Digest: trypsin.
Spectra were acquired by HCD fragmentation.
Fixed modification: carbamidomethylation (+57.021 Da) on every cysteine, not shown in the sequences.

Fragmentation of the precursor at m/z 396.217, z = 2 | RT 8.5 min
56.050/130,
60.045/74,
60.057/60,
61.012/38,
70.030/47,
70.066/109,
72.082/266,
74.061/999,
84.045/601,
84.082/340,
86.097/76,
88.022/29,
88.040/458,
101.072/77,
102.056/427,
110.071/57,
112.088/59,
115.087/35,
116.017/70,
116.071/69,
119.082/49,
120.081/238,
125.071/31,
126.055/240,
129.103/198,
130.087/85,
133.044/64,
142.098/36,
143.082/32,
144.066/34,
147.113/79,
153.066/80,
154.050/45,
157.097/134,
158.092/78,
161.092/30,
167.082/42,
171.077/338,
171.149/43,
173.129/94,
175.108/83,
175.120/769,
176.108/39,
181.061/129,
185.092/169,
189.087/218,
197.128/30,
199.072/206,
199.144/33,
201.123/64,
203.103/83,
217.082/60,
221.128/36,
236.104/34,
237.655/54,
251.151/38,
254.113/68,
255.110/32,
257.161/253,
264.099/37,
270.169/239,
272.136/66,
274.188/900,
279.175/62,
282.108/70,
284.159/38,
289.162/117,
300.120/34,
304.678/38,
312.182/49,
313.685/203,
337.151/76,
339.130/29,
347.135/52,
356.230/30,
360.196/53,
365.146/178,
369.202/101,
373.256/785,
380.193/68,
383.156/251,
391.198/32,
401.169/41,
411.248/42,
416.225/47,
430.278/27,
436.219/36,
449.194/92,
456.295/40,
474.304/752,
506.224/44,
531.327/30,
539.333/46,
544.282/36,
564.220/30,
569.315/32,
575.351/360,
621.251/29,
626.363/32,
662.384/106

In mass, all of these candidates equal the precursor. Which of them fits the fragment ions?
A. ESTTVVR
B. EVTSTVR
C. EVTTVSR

Option: A; peptide: ESTTVVR. Matched ions (b and y): 8 for A, 3 for B and 2 for C.

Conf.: almost certain
Peak identities: [(60.045, "S immonium"), (72.082, "V immonium"), (74.061, "T immonium"), (84.045, "E-H2O immonium"), (102.056, "a1"), (112.088, "R-NH3 immonium"), (158.092, "y1-NH3"), (175.120, "y1"), (189.087, "a2"), (199.072, "b2-H2O"), (217.082, "b2"), (237.655, "y4^2+"), (257.161, "y2-NH3"), (274.188, "y2"), (279.175, "y5-H2O^2+"), (300.120, "b3-H2O"), (356.230, "y3-NH3"), (373.256, "y3"), (401.169, "b4-H2O"), (456.295, "y4-H2O"), (474.304, "y4"), (575.351, "y5"), (662.384, "y6")]